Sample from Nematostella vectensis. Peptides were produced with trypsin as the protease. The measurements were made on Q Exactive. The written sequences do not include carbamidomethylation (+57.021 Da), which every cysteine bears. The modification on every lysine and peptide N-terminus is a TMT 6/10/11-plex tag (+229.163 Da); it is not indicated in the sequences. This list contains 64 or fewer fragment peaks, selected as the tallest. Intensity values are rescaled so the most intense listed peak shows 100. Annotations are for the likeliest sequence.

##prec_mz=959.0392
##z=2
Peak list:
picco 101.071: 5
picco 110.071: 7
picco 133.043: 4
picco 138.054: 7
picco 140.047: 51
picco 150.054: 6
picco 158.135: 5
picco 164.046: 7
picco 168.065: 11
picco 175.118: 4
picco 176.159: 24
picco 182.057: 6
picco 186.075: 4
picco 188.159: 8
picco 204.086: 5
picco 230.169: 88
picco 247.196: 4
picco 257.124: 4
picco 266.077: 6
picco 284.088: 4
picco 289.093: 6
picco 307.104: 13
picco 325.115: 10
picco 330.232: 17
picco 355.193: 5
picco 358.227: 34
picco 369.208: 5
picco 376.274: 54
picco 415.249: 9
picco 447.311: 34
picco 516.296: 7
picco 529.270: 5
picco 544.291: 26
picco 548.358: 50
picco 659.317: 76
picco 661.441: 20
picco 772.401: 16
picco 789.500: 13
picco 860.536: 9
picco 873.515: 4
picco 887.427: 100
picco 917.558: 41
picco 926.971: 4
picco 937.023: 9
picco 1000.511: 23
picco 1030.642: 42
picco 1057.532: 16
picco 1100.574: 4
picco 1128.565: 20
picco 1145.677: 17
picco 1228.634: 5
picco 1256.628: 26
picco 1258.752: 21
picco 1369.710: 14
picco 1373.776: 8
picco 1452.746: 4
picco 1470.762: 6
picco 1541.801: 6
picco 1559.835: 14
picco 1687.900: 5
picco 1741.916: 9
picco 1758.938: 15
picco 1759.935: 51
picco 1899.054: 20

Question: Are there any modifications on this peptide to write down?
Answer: Negative.

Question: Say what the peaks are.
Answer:
376.274	y1 +K
447.311	y2 +A
548.358	y3 +T
661.441	y4 +I
789.500	y5 +Q
860.536	y6 +A
917.558	y7 +G
1030.642	y8 +I
1145.677	y9 +D
1258.752	y10 +I
1373.776	y11 +D
1559.835	y13 +GE
358.227	b1 +Q
415.249	b2 +G
544.291	b3 +E
659.317	b4 +D
772.401	b5 +I
887.427	b6 +D
1000.511	b7 +I
1057.532	b8 +G
1128.565	b9 +A
1256.628	b10 +Q
1369.710	b11 +I
1470.762	b12 +T
1541.801	b13 +A
1452.746	b12-18
330.232	a1
516.296	a3
1100.574	a9
1228.634	a10
257.124	int GAQ
101.071	imm. Q
230.169	cleaved tag

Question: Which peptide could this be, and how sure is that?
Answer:
  QGEDIDIGAQITAK | 99%